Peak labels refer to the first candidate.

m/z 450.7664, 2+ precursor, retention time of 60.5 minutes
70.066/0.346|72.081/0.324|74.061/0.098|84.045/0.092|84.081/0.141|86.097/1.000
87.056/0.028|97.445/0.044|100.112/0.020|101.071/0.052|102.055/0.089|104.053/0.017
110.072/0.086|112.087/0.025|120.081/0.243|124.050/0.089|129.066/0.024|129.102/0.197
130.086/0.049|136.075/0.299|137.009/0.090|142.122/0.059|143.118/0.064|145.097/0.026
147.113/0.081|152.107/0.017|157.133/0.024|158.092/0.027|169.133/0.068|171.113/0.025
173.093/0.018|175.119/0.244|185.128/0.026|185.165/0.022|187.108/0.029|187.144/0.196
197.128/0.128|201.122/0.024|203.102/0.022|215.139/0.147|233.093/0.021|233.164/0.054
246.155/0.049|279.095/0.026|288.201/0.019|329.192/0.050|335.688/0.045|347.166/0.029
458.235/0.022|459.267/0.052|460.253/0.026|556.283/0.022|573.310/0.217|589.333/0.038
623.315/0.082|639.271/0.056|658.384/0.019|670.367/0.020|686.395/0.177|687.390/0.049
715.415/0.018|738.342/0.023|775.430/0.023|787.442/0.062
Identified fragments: 175.119: y1, 246.155: y2, 459.267: y4, 573.310: y5, 686.395: y6, 787.442: y7, 215.139: b2, 158.092: y1-17, 556.283: y5-17, 197.128: b2-18, 187.144: a2, 143.118: internal VA-28, 171.113: internal VA, 72.081: immonium V, 74.061: immonium T, 86.097: immonium L/I, 87.056: immonium N, 112.087: immonium R-17
Proposed peptides:
1) LTINNVAR - confident, 99%
Modifications: none
Theoretical neutral mass: 899.5189 Da
Precursor mass error: -0.7 ppm
Share of listed intensity explained: 50%
Backbone bonds with an ion: 6 of 7
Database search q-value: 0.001
From protein: Leucine-rich repeat-containing protein 49 (Lrrc49, Q91YK0)

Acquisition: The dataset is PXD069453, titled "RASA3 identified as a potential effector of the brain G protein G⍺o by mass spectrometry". Material from Mus musculus was analysed. Sample details: material: whole brain lysate immunoprecipitate; treatment: control IgG IP; extract: gel plug in-gel tryptic digest. The protease used was trypsin. Fragmentation: HCD; instrument: Q Exactive Plus.